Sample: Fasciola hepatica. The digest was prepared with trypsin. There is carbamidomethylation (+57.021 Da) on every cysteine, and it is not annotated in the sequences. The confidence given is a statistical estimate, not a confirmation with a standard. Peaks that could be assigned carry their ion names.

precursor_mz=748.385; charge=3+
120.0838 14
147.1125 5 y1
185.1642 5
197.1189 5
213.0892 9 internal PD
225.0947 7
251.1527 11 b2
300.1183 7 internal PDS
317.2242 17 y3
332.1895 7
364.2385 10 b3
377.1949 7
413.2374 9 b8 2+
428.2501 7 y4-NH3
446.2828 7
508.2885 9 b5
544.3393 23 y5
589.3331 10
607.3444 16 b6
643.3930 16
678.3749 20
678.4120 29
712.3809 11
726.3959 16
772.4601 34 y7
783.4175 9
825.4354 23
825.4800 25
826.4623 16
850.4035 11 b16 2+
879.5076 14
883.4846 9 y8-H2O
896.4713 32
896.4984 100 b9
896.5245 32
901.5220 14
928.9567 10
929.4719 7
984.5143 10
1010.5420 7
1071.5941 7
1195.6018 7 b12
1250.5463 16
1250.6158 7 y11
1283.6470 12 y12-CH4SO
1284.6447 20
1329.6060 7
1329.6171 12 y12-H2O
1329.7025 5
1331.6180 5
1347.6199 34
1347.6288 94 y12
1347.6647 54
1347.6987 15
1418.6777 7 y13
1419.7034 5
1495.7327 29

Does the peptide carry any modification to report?
The answer is yes: oxidation on M13.

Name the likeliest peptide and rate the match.
LHLGSVAFAPDSM(ox)EEVVQGLK
Confidence: firm, 99%

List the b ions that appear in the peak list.
b2, b3, b5, b6, b8, b9, b12 and b16.

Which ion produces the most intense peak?
m/z 896.4984 is labelled b9, which refers to the first 9 residues (LHLGSVAFA), charge 1+.

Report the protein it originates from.
Phospholipid-transporting ATPase (D915_003458, A0A4E0RFL8), residues 426 to 446.